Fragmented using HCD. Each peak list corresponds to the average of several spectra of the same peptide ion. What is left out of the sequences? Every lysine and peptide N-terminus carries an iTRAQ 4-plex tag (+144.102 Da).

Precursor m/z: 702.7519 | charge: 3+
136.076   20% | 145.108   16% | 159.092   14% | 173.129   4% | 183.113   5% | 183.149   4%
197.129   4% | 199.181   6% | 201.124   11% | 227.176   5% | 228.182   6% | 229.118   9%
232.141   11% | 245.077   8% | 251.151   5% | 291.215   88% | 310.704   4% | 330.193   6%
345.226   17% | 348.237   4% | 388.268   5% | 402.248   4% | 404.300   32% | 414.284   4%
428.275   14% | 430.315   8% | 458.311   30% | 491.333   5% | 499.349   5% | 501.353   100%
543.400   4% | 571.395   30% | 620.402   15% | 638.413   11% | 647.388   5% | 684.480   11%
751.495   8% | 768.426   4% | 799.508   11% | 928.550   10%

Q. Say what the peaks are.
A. 501.353 y3; 291.215 y1; 404.300 y2; 458.311 b3; 571.395 b4; 345.226 b2; 145.108 tag ion; 620.402 y4-H2O; 799.508 b6; 232.141 b1; 684.480 b5; 638.413 y4; 201.124 int. ID-CO; 928.550 b7; 229.118 int. ID; 751.495 y5; 430.315 a3; 245.077 int. DE; 199.181 int. IL-CO; 251.151 int. LH; 227.176 int. IL; 543.400 a4; 768.426 y12++

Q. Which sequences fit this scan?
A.
1. SILLIDEVDNVLHPLK | high

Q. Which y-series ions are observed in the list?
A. y1, y2, y3, y4, y5 and y12.

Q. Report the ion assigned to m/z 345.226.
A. m/z 345.226 is identified as b2, representing the first 2 residues (SI), charge 1+.